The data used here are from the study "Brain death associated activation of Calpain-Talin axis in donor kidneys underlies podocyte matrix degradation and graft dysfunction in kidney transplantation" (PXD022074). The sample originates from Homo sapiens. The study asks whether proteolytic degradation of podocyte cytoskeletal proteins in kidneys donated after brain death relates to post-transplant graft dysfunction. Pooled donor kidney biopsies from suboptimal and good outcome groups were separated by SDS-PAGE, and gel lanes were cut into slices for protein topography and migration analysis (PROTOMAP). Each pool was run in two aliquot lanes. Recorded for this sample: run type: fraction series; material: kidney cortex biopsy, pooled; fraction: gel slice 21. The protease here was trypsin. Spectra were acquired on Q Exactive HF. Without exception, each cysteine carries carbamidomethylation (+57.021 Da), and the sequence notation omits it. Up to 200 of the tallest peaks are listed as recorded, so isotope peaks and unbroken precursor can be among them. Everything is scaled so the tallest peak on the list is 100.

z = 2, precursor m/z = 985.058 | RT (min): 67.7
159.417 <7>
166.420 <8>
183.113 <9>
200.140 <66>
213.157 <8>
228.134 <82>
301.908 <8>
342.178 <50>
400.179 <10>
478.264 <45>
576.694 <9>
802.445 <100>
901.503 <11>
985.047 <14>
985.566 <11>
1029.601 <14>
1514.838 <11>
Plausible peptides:
- NINIGDISIKVPNLPSFK | 90%
Modifications: none; Chemical formula: C90H149N23O26; Share of listed intensity explained: 84%; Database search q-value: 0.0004; Measured neutral mass: 1968.101 Da
Fragment annotation: 200.140 (a2) | 228.134 (b2) | 342.178 (b3) | 400.179 (int NIGD) | 478.264 (y4) | 802.445 (y7) | 901.503 (y8) | 1029.601 (y9) | 1514.838 (y14)